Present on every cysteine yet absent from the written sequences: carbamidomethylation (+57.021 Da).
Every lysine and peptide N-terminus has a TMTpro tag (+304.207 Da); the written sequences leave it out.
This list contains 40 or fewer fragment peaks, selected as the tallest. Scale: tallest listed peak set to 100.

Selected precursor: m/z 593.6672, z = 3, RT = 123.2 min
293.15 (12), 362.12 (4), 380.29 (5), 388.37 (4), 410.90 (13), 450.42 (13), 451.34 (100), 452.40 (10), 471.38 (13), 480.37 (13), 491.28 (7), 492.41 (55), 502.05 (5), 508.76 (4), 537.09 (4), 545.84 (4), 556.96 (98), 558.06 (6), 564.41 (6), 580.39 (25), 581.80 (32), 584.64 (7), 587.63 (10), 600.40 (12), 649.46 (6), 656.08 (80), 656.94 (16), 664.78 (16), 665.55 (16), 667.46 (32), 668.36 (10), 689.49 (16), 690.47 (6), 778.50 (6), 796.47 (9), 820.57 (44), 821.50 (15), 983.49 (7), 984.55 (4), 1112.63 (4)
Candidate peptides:
1) SLALMYESEK - 99%
Elemental formula: C67[13C]14H133N13[15N]4O24S; Calculated mass: 1777.9781 Da; Mass error: +0.9 ppm; Bonds covered: 6 of 9; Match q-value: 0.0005; Protein's organism: Homo sapiens; Neutral mass: 1777.980 Da
Identified fragments: 410.90 b5^2; 451.34 y1; 452.40 y1 isotope; 471.38 y5-H2O^2; 480.37 y5^2; 492.41 b6^2; 545.84 y6^2; 556.96 b7^2; 580.39 y2; 587.63 precursor-H2O^3; 600.40 b8^2; 649.46 y3-H2O; 656.08 b9-H2O^2; 664.78 b9^2; 667.46 y3; 668.36 y3 isotope; 689.49 b4; 690.47 b4 isotope; 778.50 y4-H2O; 796.47 y4; 820.57 b5; 821.50 b5 isotope; 983.49 b6; 984.55 b6 isotope; 1112.63 b7

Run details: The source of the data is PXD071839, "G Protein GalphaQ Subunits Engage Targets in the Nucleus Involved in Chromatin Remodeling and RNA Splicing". Sample species: Homo sapiens. The sample: strain: HEK293A; material: cells; extract: streptavidin pulldown of biotinylated proteins; multiplexed conditions: Galphaq(Q209L)-TurboID, Galphaq(wild type)-TurboID, TurboID-CaaX control. The proteins were cleaved with trypsin. Peptides were fragmented with CID and the spectra were recorded on Orbitrap Fusion. Expect fragment mass errors of up to 0.5 m/z.